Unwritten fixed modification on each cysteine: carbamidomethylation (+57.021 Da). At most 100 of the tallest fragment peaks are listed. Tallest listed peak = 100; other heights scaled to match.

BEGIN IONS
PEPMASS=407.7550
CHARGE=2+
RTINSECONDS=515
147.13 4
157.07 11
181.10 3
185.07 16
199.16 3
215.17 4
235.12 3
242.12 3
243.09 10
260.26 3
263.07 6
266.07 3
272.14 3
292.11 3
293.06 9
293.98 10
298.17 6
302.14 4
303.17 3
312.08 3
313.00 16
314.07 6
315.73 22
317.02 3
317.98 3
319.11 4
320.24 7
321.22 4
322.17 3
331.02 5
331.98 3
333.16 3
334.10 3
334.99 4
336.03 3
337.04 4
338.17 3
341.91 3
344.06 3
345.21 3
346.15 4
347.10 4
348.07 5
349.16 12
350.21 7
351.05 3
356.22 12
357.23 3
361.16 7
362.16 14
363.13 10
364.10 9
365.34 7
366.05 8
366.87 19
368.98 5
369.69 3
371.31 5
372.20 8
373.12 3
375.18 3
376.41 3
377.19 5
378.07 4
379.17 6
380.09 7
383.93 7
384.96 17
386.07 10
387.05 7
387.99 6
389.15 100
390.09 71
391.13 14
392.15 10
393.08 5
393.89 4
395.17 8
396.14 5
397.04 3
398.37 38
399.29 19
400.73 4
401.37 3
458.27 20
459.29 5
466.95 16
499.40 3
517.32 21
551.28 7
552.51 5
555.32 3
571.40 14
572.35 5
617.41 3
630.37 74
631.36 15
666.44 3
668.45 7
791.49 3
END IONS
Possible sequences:
#1 ALIQEIK (prob. 50%)
#2 AILQELK (prob. 50%)
Assigned peaks (best match):
ion	m/z
y3	389.15
y5	630.37
parent-H2O^2	398.37
y5^2	315.73
y4	517.32
b2	185.07
y5 13C	631.36
a2	157.07
y2-NH3	243.09
y3-NH3 or y6^2	372.20
b6	668.45
b3	298.17
y1	147.13
y2	260.26
b5	555.32

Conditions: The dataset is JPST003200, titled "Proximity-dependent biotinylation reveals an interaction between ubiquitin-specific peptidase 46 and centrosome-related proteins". Species of origin: Mus musculus. Experimental condition: strain: Neuro2a; material: cells; treatment: biotin; extract: streptavidin pull-down, SDS-PAGE gel slice, in-gel trypsin digest; method: nanoLC C18, LTQ-Orbitrap Velos Pro, data-dependent CID. The enzyme used for digestion was trypsin. MS2 resolution: low (0.5 m/z tolerance).